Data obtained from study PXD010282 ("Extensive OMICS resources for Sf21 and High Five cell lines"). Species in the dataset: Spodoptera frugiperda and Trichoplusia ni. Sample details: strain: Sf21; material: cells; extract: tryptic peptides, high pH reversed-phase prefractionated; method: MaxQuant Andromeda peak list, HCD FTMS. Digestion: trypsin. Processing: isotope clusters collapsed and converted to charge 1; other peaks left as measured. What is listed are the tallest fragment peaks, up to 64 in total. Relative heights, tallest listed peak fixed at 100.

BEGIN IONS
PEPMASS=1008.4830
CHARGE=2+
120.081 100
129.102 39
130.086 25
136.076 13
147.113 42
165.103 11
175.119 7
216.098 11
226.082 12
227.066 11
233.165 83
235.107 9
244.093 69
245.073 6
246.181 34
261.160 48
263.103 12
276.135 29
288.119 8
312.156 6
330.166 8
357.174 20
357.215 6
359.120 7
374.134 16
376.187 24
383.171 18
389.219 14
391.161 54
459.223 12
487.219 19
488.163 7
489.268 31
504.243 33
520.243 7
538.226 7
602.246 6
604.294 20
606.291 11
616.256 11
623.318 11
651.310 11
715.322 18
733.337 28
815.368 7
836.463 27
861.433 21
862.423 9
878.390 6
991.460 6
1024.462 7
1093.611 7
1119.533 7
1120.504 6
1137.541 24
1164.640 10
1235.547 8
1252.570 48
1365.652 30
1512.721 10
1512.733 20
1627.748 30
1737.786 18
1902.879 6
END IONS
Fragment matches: 120.081 (imm F) | 129.102 (y_1-H2O) | 130.086 (y_1-NH3) | 147.113 (y_1) | 216.098 (QD-CO internal) | 233.165 (a_2) | 235.107 (DF-CO internal) | 244.093 (QD internal) | 246.181 (y_2) | 261.160 (b_2) | 263.103 (DF internal) | 276.135 (FQ internal) | 357.215 (y_3-H2O) | 359.120 (EDN internal) | 376.187 (DFL internal) | 389.219 (b_3) | 391.161 (FQD internal) | 487.219 (b_4-NH3) | 488.163 (EDNE internal) | 489.268 (y_4) | 504.243 (b_4) | 520.243 (DEFK internal) | 538.226 (FQDF internal) | 604.294 (y_5) | 623.318 (a_5) | 651.310 (b_5) | 715.322 (y_6-H2O) | 733.337 (y_6) | 861.433 (y_7) | 1119.533 (y_9-H2O) | 1137.541 (y_9) | 1235.547 (y_10-NH3) | 1252.570 (y_10) | 1365.652 (y_11) | 1512.721 (y_12) | 1627.748 (y_13) | 1737.786 (y_14-H2O) | 1902.879 (y_15)
Suggested sequence: LFQDFLDEFKEDNEVK
Estimated confidence: confident
Formula: C92H134N20O31 | Calculated monoisotopic mass: 2014.9524 Da | Intensity explained: 78% | Bonds covered: 13 of 15 | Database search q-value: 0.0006 | Protein's organism: Spodoptera frugiperda | Observed mass: 2014.951 Da | Residues the ladder does not order: E8-F9, N13-E14